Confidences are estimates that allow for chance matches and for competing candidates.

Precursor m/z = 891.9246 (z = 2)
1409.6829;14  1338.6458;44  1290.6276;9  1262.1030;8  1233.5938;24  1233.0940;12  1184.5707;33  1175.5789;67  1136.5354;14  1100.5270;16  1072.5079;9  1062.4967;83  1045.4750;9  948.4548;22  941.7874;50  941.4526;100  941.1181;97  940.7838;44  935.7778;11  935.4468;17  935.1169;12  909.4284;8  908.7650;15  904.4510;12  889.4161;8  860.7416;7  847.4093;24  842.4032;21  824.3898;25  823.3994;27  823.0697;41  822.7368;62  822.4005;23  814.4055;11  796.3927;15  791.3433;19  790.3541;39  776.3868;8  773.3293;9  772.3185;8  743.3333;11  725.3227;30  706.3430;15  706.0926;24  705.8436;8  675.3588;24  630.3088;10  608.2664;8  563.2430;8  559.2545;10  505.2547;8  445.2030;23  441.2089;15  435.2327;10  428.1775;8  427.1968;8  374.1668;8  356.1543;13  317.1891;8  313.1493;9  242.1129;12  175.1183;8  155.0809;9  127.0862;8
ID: ASTNAYINTGDGLGMAAR [secure, 99%]
Mods: none
Elemental formula: C73H119N23O27S
Monoisotopic mass: 1781.8366 Da
Error: -1.1 ppm
Intensity explained: 28%
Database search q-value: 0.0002
Observed mass: 1781.835 Da
Stretches of unproven order: A1-N4, G10-D11, G12-L13, G14-M15
Assignments:
- 175.1183: y1
- 242.1129: b3-H2O
- 317.1891: y3
- 356.1543: b4-H2O
- 374.1668: b4
- 427.1968: b5-H2O
- 428.1775: b5-NH3
- 445.2030: b5
- 505.2547: y5
- 608.2664: b6
- 675.3588: y7
- 847.4093: y9
- 948.4548: y10
- 1045.4750: y11-NH3
- 1062.4967: y11
- 1175.5789: y12
- 1338.6458: y13
- 1409.6829: y14

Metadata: The digestion used trypsin. Spectra were recorded on LTQ Orbitrap using HCD fragmentation.